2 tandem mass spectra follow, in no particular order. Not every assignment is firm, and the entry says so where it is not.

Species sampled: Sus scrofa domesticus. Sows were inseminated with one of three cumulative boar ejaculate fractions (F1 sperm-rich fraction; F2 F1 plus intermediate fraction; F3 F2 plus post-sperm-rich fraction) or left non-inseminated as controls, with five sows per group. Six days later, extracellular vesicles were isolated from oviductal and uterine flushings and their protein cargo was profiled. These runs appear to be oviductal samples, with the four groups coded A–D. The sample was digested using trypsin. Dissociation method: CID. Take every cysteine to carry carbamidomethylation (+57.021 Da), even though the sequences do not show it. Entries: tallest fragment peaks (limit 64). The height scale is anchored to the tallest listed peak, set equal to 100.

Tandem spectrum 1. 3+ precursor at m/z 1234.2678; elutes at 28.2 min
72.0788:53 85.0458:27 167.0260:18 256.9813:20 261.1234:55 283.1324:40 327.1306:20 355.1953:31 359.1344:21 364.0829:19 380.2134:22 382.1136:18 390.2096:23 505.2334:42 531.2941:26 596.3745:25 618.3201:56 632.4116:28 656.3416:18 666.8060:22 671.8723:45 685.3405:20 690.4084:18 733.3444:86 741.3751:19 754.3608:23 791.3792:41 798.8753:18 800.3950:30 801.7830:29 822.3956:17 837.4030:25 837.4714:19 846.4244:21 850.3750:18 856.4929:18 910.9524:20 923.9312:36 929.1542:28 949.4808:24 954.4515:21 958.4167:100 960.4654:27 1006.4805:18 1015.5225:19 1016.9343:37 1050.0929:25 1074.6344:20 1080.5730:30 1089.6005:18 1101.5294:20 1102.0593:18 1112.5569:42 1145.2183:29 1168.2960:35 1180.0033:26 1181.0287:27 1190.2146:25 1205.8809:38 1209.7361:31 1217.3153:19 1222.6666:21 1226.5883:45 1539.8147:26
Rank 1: TLPYLVSNVIELLDVDPNDQEEDGANIDLDSQR isolated at M+1
How sure: fair
Other candidates: TLPYLVSN(deam)VIELLDVDPNDQEEDGANIDLDSQR, speculative
Identified fragments for the leading candidate: y3 +SQR (390.2096), y4 +D (505.2334), y5 +L (618.3201), y6 +D (733.3444), y7 +I (846.4244), y8 +N (960.4654), y12^2 (666.8060), y17^2 (958.4167), internal DPN (327.1306), imm V (72.0788)

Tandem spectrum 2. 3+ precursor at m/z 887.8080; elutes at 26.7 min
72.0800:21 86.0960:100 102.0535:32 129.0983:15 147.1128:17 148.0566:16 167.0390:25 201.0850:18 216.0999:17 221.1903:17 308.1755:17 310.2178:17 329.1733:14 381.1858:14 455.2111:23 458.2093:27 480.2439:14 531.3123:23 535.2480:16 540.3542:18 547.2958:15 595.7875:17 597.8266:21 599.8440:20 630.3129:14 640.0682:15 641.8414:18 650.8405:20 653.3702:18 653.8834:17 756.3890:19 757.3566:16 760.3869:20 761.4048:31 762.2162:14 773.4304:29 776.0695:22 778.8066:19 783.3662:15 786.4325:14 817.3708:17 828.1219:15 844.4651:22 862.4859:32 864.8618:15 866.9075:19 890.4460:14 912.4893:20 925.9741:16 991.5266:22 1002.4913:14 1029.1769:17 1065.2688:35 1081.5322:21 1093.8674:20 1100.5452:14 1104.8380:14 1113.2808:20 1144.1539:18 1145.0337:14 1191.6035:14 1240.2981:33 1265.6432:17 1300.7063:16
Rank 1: EAAVKESGDVLLSGAEIFAELGEVVK isolated at M+1
How sure: tentative
Other candidates: none in contention
Identified fragments: y1 +K (147.1128), y5 (531.3123), y7 +EL (773.4304), y8 +A (844.4651), y9 +F (991.5266), b2 +EA (201.0850), b11-18 (1081.5322), b12-18^2 (597.8266), b13-17^2 (641.8414), a1 (102.0535), imm V (72.0800), imm L/I (86.0960)